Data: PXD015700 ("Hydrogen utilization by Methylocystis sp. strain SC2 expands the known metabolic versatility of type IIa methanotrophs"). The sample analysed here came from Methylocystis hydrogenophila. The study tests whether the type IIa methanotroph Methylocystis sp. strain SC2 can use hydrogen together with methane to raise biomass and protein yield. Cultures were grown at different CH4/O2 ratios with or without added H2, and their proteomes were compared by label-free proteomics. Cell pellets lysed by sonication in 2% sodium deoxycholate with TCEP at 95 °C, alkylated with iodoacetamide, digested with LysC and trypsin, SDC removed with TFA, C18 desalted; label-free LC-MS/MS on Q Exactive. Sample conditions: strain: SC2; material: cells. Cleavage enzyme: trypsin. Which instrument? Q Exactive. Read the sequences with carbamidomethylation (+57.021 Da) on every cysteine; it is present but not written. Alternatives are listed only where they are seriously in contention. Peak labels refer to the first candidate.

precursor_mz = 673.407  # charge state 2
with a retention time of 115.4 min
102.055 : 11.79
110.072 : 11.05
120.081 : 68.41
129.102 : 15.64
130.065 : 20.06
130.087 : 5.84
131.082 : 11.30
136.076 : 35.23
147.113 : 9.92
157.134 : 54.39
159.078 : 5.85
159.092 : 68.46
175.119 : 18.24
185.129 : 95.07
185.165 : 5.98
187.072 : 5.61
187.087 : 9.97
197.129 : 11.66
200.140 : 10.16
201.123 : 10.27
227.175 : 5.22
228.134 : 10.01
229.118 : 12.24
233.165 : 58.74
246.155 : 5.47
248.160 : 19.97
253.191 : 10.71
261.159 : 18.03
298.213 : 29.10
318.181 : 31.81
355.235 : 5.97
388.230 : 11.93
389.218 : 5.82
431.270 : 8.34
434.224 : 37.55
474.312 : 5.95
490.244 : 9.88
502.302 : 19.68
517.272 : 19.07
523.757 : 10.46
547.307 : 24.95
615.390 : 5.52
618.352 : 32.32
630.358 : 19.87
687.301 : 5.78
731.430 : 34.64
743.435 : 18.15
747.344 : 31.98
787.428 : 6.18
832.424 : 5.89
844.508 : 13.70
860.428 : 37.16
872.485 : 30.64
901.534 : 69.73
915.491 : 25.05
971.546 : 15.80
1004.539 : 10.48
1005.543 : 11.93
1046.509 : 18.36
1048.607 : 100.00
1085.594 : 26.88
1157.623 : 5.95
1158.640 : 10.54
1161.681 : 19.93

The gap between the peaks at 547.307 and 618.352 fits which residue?
It works out to 71.045, which fits alanine (A) (residue mass 71.037).

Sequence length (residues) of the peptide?
13 residues in total.

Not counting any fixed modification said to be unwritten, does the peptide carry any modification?
Nope.

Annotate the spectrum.
immonium E 102.055; immonium F 120.081; y1-H2O 129.102; y1-NH3 130.087; y1 147.113; a2 157.134; internal GE-CO 159.078; b2 185.129; internal GE 187.072; internal LI 227.175; internal IF-CO 233.165; y2 248.160; internal IF 261.159; b3 298.213; internal IFG 318.181; internal GLLA 355.235; y4 434.224; b5 502.302; y5 547.307; b6 615.390; y6 618.352; y7 731.430; y8 844.508; y9 901.534; y10 1048.607; y11 1161.681

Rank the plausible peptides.
ALIFGLLAIGETK
Posterior probability: 99%

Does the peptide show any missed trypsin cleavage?
It has none.

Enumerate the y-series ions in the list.
y1, y2, y4, y5, y6, y7, y8, y9, y10 and y11.

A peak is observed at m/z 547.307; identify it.
At m/z 547.307 the ion is y5, which denotes the last 5 residues (IGETK), charge 1+.

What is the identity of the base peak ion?
That's y10 at m/z 1048.607, in other words the last 10 residues (FGLLAIGETK), charge 1+.